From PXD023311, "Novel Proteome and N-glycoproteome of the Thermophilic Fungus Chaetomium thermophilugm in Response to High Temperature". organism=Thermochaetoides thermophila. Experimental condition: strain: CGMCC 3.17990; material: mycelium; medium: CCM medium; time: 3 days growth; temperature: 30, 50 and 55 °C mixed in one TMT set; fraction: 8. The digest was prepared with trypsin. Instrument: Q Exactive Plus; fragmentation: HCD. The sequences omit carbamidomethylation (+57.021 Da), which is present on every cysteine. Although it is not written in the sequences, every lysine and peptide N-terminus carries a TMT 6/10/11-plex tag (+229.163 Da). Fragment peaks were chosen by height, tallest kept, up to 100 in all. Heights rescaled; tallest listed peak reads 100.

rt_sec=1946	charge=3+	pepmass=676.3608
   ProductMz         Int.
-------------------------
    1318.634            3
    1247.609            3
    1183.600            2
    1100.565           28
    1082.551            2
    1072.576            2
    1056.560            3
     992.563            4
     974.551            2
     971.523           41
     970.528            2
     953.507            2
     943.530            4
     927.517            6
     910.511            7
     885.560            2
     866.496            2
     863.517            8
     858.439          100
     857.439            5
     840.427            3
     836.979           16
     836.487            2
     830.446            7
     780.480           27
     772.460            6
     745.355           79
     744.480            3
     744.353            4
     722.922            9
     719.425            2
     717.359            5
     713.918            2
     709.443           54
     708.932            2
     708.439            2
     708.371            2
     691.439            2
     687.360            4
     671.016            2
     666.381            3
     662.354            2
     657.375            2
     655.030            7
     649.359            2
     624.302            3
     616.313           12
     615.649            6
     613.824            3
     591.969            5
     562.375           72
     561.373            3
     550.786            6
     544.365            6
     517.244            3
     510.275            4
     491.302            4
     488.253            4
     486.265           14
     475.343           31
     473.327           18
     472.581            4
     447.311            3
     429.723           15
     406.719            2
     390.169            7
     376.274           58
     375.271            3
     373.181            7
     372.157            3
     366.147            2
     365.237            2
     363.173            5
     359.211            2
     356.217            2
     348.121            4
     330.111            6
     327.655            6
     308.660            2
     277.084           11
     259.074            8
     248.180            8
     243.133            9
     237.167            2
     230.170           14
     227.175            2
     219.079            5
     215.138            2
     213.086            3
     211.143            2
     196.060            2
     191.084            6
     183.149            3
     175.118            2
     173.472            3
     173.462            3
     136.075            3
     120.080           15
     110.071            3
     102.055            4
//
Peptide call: EEQELLEM(ox)AFSVK
Reliability: confident, 99%
Modified residues: oxidation on M8 | Formula: C84[13C]8H149N17[15N]2O29S | Theoretical neutral mass: 2026.0698 Da | Error: -4.6 ppm | Protein: 2-oxoglutarate dehydrogenase, mitochondrial (CTHT_0001270, G0RZ09) | Organism: Chaetomium thermophilum | Precursor neutral mass: 2026.061 Da | Residues whose order the peaks leave open: none
Identified fragments: 858.439 b(5) | 745.355 b(4) | 562.375 y(3) | 376.274 y(1) | 709.443 y(4) | 971.523 b(6) | 475.343 y(2) | 1100.565 b(7) | 780.480 y(5) | 120.080 imm(F) | 230.170 tag ion | 616.313 b(3) | 277.084 int. EM(ox) | 243.133 int. EL | 863.517 y(6)-CH4SO | 259.074 int. EM(ox)-H2O | 390.169 int. LEM(ox) | 830.446 a(5) | 655.030 precursor-CH4SO(3+) | 544.365 y(3)-H2O | 927.517 y(6) | 191.084 int. M(ox)A-CO | 330.111 int. EM(ox)A-H2O | 219.079 int. M(ox)A | 717.359 a(4) | 992.563 y(7)-CH4SO | 102.055 imm(E) | 488.253 b(2) | 348.121 int. EM(ox)A | 943.530 a(6) | 840.427 b(5)-H2O | 372.157 int. LEM(ox)-H2O | 1247.609 b(8) | 1056.560 y(7) | 1318.634 b(9) | 953.507 b(6)-H2O | 691.439 y(4)-H2O | 359.211 b(1) | 1183.600 b(8)-CH4SO | 1072.576 a(7) | 227.175 int. LL | 366.147 int. M(ox)AF | 356.217 int. ELL | 1082.551 b(7)-H2O | 215.138 int. EL-CO